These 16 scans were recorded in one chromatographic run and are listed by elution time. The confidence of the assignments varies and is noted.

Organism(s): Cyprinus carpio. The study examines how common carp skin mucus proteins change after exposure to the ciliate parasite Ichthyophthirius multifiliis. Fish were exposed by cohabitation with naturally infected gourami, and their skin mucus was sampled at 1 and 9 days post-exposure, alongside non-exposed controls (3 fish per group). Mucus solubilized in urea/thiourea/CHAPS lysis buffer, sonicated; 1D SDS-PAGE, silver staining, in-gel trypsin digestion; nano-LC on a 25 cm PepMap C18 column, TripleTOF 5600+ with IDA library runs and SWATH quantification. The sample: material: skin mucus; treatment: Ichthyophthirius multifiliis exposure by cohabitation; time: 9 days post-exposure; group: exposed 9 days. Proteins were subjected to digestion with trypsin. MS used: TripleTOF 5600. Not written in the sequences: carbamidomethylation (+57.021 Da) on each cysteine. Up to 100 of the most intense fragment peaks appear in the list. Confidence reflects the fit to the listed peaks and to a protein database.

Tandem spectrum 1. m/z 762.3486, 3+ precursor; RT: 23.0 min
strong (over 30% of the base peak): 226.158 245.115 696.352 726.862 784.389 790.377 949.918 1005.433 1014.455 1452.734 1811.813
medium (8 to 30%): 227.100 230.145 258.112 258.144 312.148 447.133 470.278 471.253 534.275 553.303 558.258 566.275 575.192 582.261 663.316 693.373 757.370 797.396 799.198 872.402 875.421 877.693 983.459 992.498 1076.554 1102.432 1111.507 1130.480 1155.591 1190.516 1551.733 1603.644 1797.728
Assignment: SGIESDEDPEAKTETPEPKPE
How sure: 0.90
Monoisotopic mass: 2284.0230 Da
Measured neutral mass: 2284.024 Da
Peaks accounted for:
ion	m/z
y2-H2O	227.100
y2	245.115
b3	258.144
int. SDED	447.133
y6	696.352
y13²⁺	726.862
y14²⁺	784.389
y7	797.396
y17²⁺	949.918
y18-H2O²⁺	1005.433
y18²⁺	1014.455
y10	1155.591
y13	1452.734
y16	1811.813

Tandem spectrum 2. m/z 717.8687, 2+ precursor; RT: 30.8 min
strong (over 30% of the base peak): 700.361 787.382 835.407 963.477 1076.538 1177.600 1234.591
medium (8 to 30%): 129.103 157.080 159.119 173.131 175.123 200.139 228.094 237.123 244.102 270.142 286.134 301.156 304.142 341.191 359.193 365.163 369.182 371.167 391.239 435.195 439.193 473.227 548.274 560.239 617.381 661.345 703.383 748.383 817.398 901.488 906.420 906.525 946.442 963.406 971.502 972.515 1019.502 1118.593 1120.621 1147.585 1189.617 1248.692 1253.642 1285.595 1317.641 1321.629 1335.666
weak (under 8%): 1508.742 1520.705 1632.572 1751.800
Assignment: LSSALQSSNCVLR
How sure: 0.99
Monoisotopic mass: 1433.7297 Da
Measured neutral mass: 1433.723 Da
Peaks accounted for:
ion	m/z
a2	173.131
b3-H2O	270.142
b4	359.193
y8-H2O²⁺	473.227
y5	661.345
y6	748.383
y7-H2O	817.398
y7	835.407
y8-NH3	946.442
y8	963.477
y9	1076.538
y10	1147.585
y12	1321.629

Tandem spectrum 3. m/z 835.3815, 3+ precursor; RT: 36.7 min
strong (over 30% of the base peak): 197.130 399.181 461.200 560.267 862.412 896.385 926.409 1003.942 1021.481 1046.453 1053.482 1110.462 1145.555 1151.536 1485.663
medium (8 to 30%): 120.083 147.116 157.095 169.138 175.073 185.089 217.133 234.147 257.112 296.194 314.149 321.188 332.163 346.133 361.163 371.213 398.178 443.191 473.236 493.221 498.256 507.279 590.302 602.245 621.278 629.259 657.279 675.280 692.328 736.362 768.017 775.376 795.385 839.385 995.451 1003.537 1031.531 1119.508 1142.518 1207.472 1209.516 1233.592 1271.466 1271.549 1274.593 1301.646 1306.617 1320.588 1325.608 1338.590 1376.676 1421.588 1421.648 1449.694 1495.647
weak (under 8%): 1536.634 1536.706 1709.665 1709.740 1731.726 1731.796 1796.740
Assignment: SDPVVSYRETVSEESGQM[+15.9949]CLSK
How sure: 0.90
Monoisotopic mass: 2503.1207 Da
Measured neutral mass: 2503.123 Da
Peaks accounted for:
ion	m/z
a2	175.073
y2	234.147
b4	399.181
b5	498.256
y5-CH4SO	590.302
y7-CH4SO	775.376
y7	839.385
y8-CH4SO	862.412
y8	926.409
y17²⁺	1003.942
y18-CH4SO²⁺	1021.481
y18²⁺	1053.482
y20-H2O²⁺	1142.518
y20²⁺	1151.536
b11	1233.592
y11	1271.549
b13	1449.694

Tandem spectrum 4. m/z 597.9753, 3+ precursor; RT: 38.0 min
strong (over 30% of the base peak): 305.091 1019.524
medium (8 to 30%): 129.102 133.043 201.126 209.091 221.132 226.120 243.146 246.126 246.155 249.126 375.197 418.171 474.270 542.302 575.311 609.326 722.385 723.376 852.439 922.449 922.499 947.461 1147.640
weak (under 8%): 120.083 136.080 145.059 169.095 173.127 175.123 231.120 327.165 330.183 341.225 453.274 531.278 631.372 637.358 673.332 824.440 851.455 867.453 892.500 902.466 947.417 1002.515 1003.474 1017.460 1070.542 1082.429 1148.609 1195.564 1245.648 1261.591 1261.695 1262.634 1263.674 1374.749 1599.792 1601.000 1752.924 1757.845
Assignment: SGCIINKPAEFTVEAR
How sure: 0.99
Monoisotopic mass: 1790.8985 Da
Measured neutral mass: 1790.904 Da
Peaks accounted for:
ion	m/z
F immonium	120.083
C(cam) immonium	133.043
b2	145.059
int. PA	169.095
int. TV-CO	173.127
int. TV	201.126
int. NK	243.146
y2	246.155
b3	305.091
y3	375.197
b4	418.171
y4	474.270
y5	575.311
y6	722.385
y14²⁺	824.440
b8-H2O	852.439
y8	922.449
y9	1019.524
b10	1070.542
y12	1374.749
b15-H2O	1599.792

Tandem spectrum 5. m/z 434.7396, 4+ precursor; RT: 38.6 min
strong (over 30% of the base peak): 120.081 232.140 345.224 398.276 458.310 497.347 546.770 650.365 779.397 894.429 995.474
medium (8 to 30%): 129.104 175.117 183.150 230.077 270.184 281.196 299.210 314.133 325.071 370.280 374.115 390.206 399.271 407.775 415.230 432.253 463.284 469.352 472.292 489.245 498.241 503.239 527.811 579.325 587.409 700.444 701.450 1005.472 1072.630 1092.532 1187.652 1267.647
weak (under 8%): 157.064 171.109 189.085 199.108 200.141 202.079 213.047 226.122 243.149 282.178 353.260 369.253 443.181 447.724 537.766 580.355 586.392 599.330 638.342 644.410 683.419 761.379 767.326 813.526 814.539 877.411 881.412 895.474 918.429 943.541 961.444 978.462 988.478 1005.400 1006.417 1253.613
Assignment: KAVVVFPTDEAFKER
How sure: 0.99
Monoisotopic mass: 1734.9305 Da
Measured neutral mass: 1734.929 Da
Peaks accounted for:
ion	m/z
F immonium	120.081
y1	175.117
int. PT	199.108
b2	200.141
b3-H2O	281.196
b3-NH3	282.178
b3	299.210
int. PTD	314.133
a4	370.280
y6²⁺	390.206
b4	398.276
y3-NH3	415.230
y3	432.253
int. PTDE	443.181
y7²⁺	447.724
a5	469.352
y8-H2O²⁺	489.245
b5	497.347
y8²⁺	498.241
y9-H2O²⁺	537.766
y9²⁺	546.770
y4	579.325
b6	644.410
y5	650.365
y6-H2O	761.379
y6	779.397
y7-NH3	877.411
y7	894.429
y8-NH3	978.462
y8	995.474
y9	1092.532

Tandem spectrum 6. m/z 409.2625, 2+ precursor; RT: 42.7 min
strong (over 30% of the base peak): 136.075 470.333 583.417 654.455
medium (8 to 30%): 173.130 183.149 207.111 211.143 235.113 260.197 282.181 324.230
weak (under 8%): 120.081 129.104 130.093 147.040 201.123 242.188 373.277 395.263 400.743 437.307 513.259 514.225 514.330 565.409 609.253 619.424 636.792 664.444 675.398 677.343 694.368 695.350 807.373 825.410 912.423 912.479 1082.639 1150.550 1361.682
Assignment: YAIPIIK
How sure: 0.99
Monoisotopic mass: 816.5109 Da
Measured neutral mass: 816.510 Da
Peaks accounted for:
ion	m/z
Y immonium	136.075
int. IP-CO	183.149
a2	207.111
int. IP	211.143
y2-H2O	242.188
y2	260.197
int. AIP	282.181
int. IPI	324.230
y3	373.277
int. AIPI	395.263
y4	470.333
y5	583.417
y6	654.455

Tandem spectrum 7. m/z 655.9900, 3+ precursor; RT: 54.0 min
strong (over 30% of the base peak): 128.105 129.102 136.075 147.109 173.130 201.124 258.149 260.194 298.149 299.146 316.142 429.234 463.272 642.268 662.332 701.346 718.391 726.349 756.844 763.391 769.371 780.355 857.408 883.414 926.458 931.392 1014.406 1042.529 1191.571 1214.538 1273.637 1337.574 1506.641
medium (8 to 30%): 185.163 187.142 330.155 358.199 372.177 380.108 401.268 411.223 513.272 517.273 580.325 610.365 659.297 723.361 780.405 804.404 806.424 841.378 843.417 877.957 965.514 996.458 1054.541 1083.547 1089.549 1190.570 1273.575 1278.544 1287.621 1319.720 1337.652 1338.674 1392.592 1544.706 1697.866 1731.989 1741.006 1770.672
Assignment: VTDLSLM[+15.9949]TYYMEKDIK
How sure: 0.90
Monoisotopic mass: 1964.9475 Da
Measured neutral mass: 1964.948 Da
Peaks accounted for:
ion	m/z
y1-H2O	129.102
Y immonium	136.075
a2	173.130
b2	201.124
y2	260.194
y3-NH3	358.199
b4-H2O	411.223
b4	429.234
y6	763.391
y12²⁺	769.371
y14²⁺	883.414
y7	926.458
y8	1089.549
y9	1190.570

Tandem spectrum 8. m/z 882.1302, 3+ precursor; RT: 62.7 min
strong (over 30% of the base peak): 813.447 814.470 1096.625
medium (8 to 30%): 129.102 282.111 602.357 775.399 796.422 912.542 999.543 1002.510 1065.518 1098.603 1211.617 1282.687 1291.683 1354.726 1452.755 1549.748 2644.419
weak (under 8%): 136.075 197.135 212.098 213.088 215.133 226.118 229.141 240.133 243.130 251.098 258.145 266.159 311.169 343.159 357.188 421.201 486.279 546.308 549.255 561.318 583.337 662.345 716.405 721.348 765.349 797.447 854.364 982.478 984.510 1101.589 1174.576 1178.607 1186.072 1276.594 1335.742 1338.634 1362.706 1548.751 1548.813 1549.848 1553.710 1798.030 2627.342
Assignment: YKEALLGGCTVVAADPSVPNVQVTR
How sure: 0.90
Monoisotopic mass: 2643.3690 Da
Measured neutral mass: 2643.369 Da
Peaks accounted for:
ion	m/z
Y immonium	136.075
int. KE-H2O	240.133
int. KE	258.145
int. VPN	311.169
b3	421.201
y5	602.357
y6	716.405
y7-NH3	796.422
y7	813.447
y8	912.542
y9	999.543
y10	1096.625
b11-H2O	1174.576
y11	1211.617
y12	1282.687
b12	1291.683
b13	1362.706
y14	1452.755
b15	1548.751

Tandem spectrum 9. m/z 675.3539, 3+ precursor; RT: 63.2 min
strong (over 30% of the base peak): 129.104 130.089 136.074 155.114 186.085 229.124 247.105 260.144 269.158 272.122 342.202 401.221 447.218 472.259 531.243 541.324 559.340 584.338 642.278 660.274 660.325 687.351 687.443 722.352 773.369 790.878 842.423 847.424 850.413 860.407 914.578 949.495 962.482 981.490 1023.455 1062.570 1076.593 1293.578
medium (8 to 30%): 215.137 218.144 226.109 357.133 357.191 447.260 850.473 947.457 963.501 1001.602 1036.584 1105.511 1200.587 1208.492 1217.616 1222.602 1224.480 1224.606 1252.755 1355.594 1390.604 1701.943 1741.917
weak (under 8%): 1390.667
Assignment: [+42.0106]-ASSDKEISYSNLKDLLAK
How sure: 0.99
Monoisotopic mass: 2023.0474 Da
Measured neutral mass: 2023.040 Da
Peaks accounted for:
ion	m/z
y1-H2O	129.104
Y immonium	136.074
int. DLL	342.202
b5	531.243
y5-H2O	541.324
y5	559.340
b6-H2O	642.278
b6	660.274
y6	687.443
b7	773.369
b14²⁺	790.878
b15²⁺	847.424
b8	860.407
y8	914.578
y9	1001.602
b9	1023.455

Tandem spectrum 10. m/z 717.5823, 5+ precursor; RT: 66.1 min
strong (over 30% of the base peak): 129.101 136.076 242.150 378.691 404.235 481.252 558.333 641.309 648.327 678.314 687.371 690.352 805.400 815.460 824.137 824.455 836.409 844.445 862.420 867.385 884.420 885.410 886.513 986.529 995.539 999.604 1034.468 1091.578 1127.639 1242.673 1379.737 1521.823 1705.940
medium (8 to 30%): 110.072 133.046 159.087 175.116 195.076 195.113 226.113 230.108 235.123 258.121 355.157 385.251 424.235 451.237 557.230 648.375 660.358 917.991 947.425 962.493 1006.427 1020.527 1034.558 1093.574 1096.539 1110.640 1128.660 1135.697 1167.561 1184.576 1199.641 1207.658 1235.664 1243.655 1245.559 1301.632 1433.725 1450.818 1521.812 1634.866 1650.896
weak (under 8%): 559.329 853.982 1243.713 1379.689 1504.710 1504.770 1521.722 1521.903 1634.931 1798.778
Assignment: QSDKDQVTVIGAGVTLHEALAAHDQLAKEGVNIR
How sure: 0.90
Monoisotopic mass: 3582.8754 Da
Measured neutral mass: 3582.875 Da
Peaks accounted for:
ion	m/z
H immonium	110.072
y1	175.116
b4²⁺	230.108
int. QL	242.150
b5-NH3	557.230
y5	558.333
b13-H2O²⁺	641.309
y6	687.371
y7	815.460
y16-H2O²⁺	844.445
b25³⁺	862.420
b8-H2O	884.420
b8-NH3	885.410
y8	886.513
y17²⁺	917.991
y18²⁺	986.529
y9	999.604
y19-NH3²⁺	1034.558
y20²⁺	1093.574
b10-H2O	1096.539
y10-NH3	1110.640
y10	1127.639
y24²⁺	1235.664
y11	1242.673
y12	1379.737
y13-NH3	1433.725
y14-NH3	1504.770
y14	1521.812
y15	1634.866
y16	1705.940

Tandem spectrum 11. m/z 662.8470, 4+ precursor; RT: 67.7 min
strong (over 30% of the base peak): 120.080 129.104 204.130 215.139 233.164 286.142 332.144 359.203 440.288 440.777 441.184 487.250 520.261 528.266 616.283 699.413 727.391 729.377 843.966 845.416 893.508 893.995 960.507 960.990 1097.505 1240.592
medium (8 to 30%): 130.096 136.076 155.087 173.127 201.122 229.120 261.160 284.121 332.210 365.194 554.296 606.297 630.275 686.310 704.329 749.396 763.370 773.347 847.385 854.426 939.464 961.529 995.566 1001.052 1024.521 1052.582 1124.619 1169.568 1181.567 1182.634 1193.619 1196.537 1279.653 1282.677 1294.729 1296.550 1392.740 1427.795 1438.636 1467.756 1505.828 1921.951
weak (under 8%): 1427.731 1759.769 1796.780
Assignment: ADVEIKAPEIDVKAPDLDIEGPEGK
How sure: 0.80
Could also be: ADIDIKGPEIDIKAPDLDIEGPEGK (prob. 0.05)
Different peptides fit this precursor.
Measured neutral mass: 2647.359 Da
Peaks accounted for for the leading candidate:
ion	m/z
int. APD	284.121
b3	286.142
y7²⁺	365.194
y5	487.250
b5	528.266
y6	616.283
b7	727.391
y7	729.377
b17-H2O²⁺	893.995
y9-H2O	939.464
b18²⁺	960.507
y11	1169.568
y12	1240.592
y14	1467.756
y18	1921.951

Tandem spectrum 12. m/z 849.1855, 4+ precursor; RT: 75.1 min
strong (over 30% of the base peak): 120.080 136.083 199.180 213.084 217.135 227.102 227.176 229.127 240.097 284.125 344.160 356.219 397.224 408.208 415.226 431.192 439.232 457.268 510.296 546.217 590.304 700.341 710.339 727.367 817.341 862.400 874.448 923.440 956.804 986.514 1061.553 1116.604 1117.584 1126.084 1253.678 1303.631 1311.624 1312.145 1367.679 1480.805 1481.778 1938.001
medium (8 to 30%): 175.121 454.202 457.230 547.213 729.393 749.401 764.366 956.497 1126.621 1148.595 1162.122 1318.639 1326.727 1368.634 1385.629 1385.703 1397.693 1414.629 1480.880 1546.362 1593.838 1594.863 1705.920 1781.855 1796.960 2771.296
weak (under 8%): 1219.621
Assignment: LIETAPFGEDAEAISQQILNHNKFHSSIQR
How sure: 0.90
Monoisotopic mass: 3392.7113 Da
Measured neutral mass: 3392.713 Da
Peaks accounted for:
ion	m/z
F immonium	120.080
y1	175.121
a2	199.180
b2	227.176
int. SQQ	344.160
b3	356.219
int. PFGE	431.192
b4	457.268
b5-H2O	510.296
y7	874.448
y9	1116.604
y11	1367.679
y12	1480.805
y13	1593.838

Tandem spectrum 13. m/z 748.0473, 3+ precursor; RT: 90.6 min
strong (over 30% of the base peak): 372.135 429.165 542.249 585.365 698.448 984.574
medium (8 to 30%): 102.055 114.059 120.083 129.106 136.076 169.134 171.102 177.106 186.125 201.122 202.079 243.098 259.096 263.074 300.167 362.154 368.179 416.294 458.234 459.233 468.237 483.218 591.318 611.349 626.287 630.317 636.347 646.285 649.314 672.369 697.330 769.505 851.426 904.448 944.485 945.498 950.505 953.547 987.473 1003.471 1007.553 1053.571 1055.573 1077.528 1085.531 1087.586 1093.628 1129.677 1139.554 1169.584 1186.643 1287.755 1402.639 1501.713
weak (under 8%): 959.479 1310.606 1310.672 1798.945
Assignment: [+42.0106]-AEEGIAAGGVM[+15.9949]DVNTALPEVLK
How sure: 0.90
Monoisotopic mass: 2241.1199 Da
Measured neutral mass: 2241.120 Da
Peaks accounted for:
ion	m/z
E immonium	102.055
b2	243.098
b4	429.165
b5	542.249
y5	585.365
y6	698.448
y9	984.574

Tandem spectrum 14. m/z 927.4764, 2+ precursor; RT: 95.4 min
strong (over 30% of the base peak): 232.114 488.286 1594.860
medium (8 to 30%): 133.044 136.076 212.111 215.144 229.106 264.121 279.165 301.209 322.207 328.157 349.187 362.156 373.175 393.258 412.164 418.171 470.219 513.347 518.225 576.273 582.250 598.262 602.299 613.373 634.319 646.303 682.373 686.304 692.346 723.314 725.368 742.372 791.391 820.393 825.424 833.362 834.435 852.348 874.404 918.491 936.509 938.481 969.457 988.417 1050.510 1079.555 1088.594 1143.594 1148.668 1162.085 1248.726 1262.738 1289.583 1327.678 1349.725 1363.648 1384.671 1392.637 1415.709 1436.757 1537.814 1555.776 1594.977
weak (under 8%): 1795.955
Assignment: CVGTSSNLVTSLFPMLK
How sure: 0.99
Monoisotopic mass: 1852.9427 Da
Measured neutral mass: 1852.938 Da
Peaks accounted for:
ion	m/z
a1	133.044
a2	232.114
b4	418.171
y4	488.286
y8-H2O	918.491
y8	936.509
y10	1148.668
y11	1262.738
y12	1349.725
y13	1436.757
y14	1537.814
y15	1594.860

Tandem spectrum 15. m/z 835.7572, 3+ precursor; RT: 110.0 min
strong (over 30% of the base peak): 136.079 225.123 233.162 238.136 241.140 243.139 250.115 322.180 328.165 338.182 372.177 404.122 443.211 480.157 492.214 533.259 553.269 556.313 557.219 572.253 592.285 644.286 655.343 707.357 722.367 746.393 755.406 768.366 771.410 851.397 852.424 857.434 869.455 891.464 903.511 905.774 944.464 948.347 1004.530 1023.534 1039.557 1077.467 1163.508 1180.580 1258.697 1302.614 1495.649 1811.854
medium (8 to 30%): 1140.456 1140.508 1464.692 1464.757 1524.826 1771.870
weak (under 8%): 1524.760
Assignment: [+42.0106]-SIEAEALLQEAKESIEAAQNYR
How sure: 0.90
Monoisotopic mass: 2504.2395 Da
Measured neutral mass: 2504.250 Da
Peaks accounted for:
ion	m/z
Y immonium	136.079
b2-H2O	225.123
y2	338.182
b3	372.177
b4	443.211
b5	572.253
y6	722.367
y7	851.397
b8	869.455
y10	1180.580
b14-NH3	1524.760

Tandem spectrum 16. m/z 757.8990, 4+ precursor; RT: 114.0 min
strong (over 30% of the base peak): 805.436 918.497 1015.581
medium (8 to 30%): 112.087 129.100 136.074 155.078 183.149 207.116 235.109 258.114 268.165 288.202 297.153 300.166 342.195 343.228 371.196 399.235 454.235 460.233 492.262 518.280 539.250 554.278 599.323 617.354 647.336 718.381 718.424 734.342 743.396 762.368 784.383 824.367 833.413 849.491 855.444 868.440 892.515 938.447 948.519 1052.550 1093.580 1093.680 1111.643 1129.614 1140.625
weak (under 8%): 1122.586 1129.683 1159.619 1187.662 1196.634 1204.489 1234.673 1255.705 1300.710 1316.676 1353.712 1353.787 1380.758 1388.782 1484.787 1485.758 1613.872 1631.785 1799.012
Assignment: AYADALEVIPSTLAENAGLNPISTVTELR
How sure: 0.90
Monoisotopic mass: 3027.5764 Da
Measured neutral mass: 3027.567 Da
Peaks accounted for:
ion	m/z
R-NH3 immonium	112.087
Y immonium	136.074
a2	207.116
b2	235.109
y2	288.202
y3-H2O	399.235
y5	617.354
b7	734.342
y7	805.436
b8	833.413
y9	1015.581
y10	1129.614
y13-NH3	1353.712
y14	1484.787
y15	1613.872